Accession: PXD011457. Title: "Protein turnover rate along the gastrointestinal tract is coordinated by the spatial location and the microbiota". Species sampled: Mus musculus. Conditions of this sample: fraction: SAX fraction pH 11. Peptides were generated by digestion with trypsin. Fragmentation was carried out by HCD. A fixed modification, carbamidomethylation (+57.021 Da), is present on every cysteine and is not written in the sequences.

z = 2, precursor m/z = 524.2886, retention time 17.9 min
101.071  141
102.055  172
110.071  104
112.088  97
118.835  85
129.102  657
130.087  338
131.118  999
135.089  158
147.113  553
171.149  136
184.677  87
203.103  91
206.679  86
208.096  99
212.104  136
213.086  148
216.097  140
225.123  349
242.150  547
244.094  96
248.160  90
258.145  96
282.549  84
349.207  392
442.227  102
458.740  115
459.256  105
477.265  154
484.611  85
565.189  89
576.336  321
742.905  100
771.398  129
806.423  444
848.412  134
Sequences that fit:
#1 LQTEVQTTK	0.99
Modifications: none
Chemical formula: C44H78N12O17
Calculated monoisotopic mass: 1046.5608 Da
Precursor error: +1.8 ppm
Matched intensity: 58%
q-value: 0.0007
Protein match: Uveal autoantigen with coiled-coil domains and ankyrin repeats (Uaca, Q8CGB3)
Residues: 1206-1214
Residues whose order the peaks leave open: L1-Q2, T3-E4
Ion assignments: 129.102 is y1-18 | 147.113 is y1 | 242.150 is b2 | 806.423 is y7 | 349.207 is y3 | 225.123 is b2-17 | 130.087 is y1-17 | 576.336 is y5 | 102.055 is imm. E | 477.265 is y4 | 101.071 is imm. Q | 458.740 is y8-18^2 | 459.256 is y4-18 | 203.103 is int. TT | 248.160 is y2